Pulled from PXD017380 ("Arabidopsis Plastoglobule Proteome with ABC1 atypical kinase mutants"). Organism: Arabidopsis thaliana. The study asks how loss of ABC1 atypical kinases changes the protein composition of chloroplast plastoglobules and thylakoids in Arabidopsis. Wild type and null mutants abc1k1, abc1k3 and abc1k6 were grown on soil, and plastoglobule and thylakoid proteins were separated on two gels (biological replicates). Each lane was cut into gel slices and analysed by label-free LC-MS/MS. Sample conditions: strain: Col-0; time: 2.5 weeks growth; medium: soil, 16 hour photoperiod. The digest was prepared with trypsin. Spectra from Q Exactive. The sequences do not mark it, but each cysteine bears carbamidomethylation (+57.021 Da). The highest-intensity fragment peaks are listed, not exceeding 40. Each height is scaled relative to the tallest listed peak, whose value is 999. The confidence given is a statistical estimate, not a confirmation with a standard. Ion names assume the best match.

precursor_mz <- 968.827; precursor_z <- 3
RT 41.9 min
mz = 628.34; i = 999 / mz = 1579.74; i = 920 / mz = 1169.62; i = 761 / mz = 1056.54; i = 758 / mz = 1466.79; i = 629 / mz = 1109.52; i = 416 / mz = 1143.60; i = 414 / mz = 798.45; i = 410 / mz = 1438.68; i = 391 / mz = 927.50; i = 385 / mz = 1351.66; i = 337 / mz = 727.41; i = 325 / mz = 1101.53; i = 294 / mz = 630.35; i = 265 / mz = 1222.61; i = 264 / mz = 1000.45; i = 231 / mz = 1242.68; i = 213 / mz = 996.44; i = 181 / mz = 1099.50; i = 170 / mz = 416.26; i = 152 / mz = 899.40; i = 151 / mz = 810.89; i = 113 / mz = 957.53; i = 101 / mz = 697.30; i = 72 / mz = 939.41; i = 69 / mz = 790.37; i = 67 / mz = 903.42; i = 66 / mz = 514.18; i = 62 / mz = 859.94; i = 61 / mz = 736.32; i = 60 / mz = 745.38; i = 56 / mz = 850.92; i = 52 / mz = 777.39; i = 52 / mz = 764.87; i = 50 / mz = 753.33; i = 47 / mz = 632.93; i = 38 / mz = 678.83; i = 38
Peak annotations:
y3 416.26
y5 628.34
y6 727.41
y7 798.45
y8 927.50
y9 1056.54
y10 1169.62
y13 1466.79
b7 939.41
b8 996.44
b9 1109.52
b10 1222.61
b11 1351.66
b12 1438.68
Peptide call: M[+15.9949]KEEYLEGLLESPTVIEEAVPDQLR
Assignment confidence: 99%
Molecular formula: C127H206N30O45S; Monoisotopic mass: 2903.4474 Da; Explained intensity: 63%; Bonds covered: 13 of 24; Precursor neutral mass: 2903.459 Da